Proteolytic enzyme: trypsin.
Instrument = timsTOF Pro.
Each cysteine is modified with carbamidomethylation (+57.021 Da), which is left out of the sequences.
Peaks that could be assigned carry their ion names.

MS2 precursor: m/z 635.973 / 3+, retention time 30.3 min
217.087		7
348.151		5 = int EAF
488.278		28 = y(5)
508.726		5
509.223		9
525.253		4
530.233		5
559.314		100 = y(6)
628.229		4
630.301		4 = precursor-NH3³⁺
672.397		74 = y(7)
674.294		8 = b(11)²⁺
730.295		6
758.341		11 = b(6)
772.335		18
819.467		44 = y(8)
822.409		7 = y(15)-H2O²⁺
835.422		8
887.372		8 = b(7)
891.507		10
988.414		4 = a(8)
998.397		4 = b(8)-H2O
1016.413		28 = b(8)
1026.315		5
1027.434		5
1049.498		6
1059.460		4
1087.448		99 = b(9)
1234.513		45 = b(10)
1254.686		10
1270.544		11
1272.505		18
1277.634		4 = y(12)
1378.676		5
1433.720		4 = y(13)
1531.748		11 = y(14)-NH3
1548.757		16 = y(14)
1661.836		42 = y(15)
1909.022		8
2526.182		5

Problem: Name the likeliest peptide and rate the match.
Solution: DEIDREEEAFLAAQAAK 99%

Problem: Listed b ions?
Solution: b6, b7, b8, b9, b10 and b11.

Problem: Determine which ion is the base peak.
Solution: m/z: 559.314 | Ion: y(6) | Description: the last 6 residues (AAQAAK), charge 1+

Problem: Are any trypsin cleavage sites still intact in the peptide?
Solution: 1, C-terminal to R5.